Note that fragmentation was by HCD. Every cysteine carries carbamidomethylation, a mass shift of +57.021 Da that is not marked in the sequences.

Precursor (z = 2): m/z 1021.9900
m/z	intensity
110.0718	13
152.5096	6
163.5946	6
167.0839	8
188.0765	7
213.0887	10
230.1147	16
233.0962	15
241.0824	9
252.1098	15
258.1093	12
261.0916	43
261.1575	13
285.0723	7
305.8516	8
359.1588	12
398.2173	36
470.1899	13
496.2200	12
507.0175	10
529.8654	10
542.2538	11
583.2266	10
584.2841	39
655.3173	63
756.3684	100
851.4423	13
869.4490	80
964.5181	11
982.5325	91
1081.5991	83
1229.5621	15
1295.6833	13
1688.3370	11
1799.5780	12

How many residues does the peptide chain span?
Its length is 18 residues.

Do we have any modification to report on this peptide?
Modifications to report: none.

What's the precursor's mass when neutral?
Using (m/z − 1.00728) × 2, the mass is 2041.965 Da.

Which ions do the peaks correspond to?
y2	261.1575
y3	398.2173
y5	584.2841
y6	655.3173
y7	756.3684
y8	869.4490
y9	982.5325
y10	1081.5991
y12	1295.6833
b2	261.0916
y8-H2O	851.4423
y9-H2O	964.5181
a2	233.0962
internal-TQ	230.1147
internal-HN	252.1098
internal-QE	258.1093
internal-ETQ	359.1588
imm. H	110.0718

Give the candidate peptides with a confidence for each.
METQEEDVVLLTAGEHNK (confident)

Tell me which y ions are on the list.
y2, y3, y5, y6, y7, y8, y9, y10 and y12.

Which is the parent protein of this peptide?
Aspartate--tRNA ligase, mitochondrial (DARS2, Q6PI48), residues 430 to 447.

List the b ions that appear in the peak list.
b2.